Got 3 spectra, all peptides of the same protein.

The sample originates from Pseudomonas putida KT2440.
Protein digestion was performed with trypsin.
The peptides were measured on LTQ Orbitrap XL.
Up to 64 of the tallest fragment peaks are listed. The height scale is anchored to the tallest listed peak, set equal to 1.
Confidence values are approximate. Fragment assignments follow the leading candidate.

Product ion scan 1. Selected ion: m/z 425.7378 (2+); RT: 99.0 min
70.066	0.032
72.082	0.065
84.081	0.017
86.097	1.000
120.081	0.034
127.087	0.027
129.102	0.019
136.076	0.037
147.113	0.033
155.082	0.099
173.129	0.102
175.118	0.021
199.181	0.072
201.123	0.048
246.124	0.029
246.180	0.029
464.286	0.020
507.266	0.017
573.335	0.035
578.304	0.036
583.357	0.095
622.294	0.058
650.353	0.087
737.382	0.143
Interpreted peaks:
- imm. V, 72.082
- imm. K-NH3, 84.081
- imm. L/I, 86.097
- imm. F, 120.081
- y1-H2O, 129.102
- y1, 147.113
- a2, 173.129
- b2, 201.123
- y2, 246.180
- y4, 464.286
- y6, 650.353
- y7, 737.382
Proposed peptide: LSADAFVK
Match probability: 99%
Runners-up: -

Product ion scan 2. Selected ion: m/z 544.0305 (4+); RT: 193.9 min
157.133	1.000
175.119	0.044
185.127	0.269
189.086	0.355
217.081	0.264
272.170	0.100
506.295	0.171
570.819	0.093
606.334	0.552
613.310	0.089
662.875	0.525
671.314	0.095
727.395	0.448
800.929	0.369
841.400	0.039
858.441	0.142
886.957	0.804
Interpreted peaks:
- a2, 157.133
- y1, 175.119
- b2, 185.127
- SE-CO internal, 189.086
- SE internal, 217.081
- y8^2+, 506.295
- y9^2+, 570.819
- y10^2+, 606.334
- y11^2+, 662.875
- y12^2+, 727.395
- y13^2+, 800.929
- y14^2+, 858.441
- y15^2+, 886.957
Proposed peptide: ALSEGDFELAEHLLGRPYR
Match probability: 99%
Runners-up: -

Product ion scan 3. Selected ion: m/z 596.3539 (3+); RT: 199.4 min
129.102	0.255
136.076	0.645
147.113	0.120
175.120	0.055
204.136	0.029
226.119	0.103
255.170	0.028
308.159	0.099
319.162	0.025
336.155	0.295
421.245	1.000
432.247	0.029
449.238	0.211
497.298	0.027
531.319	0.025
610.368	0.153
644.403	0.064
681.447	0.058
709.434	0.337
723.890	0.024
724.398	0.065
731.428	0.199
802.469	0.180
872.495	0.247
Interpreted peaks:
- y1-H2O, 129.102
- imm. Y, 136.076
- y1, 147.113
- y2, 204.136
- y3, 319.162
- y4, 432.247
- y5, 531.319
- b6, 610.368
- y6, 644.403
- a7, 681.447
- b7, 709.434
- y7, 731.428
- y8, 802.469
- b8, 872.495
Proposed peptide: RVPLSGVYLASIVIDGK
Match probability: 99%
Runners-up: -

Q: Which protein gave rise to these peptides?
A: Riboflavin biosynthesis protein (ribF, Q88Q93).

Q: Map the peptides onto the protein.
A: LSADAFVK (101-108), ALSEGDFELAEHLLGRPYR (171-189), RVPLSGVYLASIVIDGK (217-233).

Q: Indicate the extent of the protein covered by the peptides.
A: The coverage comes to 44 of 316 residues, or 14%.